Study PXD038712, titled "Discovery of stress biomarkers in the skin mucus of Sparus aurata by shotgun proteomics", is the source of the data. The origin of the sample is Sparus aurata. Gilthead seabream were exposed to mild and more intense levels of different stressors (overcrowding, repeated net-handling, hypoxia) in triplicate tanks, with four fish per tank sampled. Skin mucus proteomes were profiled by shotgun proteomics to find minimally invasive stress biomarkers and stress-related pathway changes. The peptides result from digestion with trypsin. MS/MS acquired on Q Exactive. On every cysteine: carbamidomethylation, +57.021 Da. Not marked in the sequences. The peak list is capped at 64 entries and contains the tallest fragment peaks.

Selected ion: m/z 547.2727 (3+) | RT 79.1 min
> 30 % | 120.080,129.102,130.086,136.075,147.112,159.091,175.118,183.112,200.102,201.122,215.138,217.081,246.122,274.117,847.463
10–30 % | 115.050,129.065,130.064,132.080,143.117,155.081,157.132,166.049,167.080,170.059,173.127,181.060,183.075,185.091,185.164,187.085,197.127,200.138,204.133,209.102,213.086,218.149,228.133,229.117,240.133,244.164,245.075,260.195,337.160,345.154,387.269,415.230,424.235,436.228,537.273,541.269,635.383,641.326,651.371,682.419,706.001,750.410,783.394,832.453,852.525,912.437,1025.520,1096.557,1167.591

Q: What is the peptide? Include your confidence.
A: {"AQSWAALEELHAEGK": 0.99}

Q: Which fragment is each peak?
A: y_1-H2O+ (129.102); y_1-NH3+ (130.086); y_1+ (147.112); imm(W) (159.091); b_2-NH3+ (183.075); b_2+ (200.102); y_2+ (204.133); y_5+ (541.269); y_7+ (783.394); y_8+ (912.437); y_9+ (1025.520); y_10+ (1096.557); y_11+ (1167.591)

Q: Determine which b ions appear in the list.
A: b2.

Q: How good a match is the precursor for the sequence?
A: Computed m/z 547.2740, giving -2.4 ppm error.

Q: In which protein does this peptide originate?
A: Zgc:101765 (LOC115590166, A0A671TMT1), residues 136 to 150.